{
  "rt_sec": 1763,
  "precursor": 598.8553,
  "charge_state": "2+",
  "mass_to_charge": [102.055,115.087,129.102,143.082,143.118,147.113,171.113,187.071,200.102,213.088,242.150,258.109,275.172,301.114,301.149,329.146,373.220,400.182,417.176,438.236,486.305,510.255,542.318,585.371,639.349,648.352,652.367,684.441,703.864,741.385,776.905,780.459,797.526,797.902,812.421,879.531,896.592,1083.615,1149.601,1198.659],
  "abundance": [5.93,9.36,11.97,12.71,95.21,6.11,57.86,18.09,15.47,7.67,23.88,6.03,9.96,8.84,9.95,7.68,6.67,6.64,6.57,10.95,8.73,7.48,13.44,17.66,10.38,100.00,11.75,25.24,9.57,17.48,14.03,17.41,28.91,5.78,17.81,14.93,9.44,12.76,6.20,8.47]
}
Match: GGGEVLVVLPTR
Assignment confidence: very high, 99%
Theoretical neutral mass: 1195.6925 Da; Mass error: +3.0 ppm; Share of listed intensity explained: 17%; Bonds covered: 6 of 11; Residues the ladder does not order: G1-E4, P10-R12
Fragment matches:
* 373.220 = y3 +PTR
* 486.305 = y4 +L
* 585.371 = y5 +V
* 684.441 = y6 +V
* 797.526 = y7 +L
* 896.592 = y8 +V
* 301.114 = b4
* 400.182 = b5 +V
* 102.055 = Imm-E
Further peaks fit a co-eluting peptide: AVAAGEPDGFVKTLYGAK, charge 3, m/z 598.65; its peaks: y1 147.113, b2 171.113, b3 242.150, y3 275.172, y4 438.236, y6 652.367, y7 780.459, y8 879.531, y10 1083.615

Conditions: The sample derives from Akkermansia muciniphila ATCC BAA-835. Conditions of this sample: strain: MucT (ATCC BAA-835); material: cells; medium: basal medium; treatment: vehicle control; time: 12 h. Proteolytic enzyme: trypsin. Setup: Orbitrap Exploris 480, HCD.